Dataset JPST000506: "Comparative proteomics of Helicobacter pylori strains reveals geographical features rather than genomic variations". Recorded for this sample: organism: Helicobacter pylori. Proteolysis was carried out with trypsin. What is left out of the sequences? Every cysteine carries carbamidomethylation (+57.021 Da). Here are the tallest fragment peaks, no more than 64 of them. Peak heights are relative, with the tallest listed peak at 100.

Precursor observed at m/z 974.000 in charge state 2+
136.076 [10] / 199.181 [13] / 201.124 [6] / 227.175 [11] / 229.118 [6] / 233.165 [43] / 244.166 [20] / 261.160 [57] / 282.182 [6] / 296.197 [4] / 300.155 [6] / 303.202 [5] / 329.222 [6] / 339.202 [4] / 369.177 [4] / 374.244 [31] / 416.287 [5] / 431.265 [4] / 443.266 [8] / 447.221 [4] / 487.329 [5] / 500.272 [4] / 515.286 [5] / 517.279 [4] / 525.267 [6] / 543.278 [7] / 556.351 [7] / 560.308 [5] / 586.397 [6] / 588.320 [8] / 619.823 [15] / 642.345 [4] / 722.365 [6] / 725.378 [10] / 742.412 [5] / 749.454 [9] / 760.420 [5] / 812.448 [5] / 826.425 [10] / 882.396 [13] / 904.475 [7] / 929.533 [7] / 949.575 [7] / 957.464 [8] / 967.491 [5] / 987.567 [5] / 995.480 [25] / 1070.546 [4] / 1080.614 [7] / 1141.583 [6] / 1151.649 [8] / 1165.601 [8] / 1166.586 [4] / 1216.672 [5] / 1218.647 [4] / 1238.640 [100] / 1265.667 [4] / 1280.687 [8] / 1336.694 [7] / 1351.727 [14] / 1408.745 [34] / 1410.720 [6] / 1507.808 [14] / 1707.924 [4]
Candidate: IDYGFAEAMTVYGIIGVK (strong)
Modified residues: none
Chemical formula: C91H139N19O26S
Share of listed intensity explained: 13%
Bonds covered: 10 of 17
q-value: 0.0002
Source protein: Small ribosomal subunit protein uS3 (rpsC, P56010)
Protein positions: 182-199
Fragment ions: 303.202 y3, 416.287 y4, 586.397 y6, 749.454 y7, 949.575 y9, 1080.614 y10, 1151.649 y11, 1280.687 y12, 1351.727 y13, 229.118 b2, 201.124 a2, 136.076 Y immonium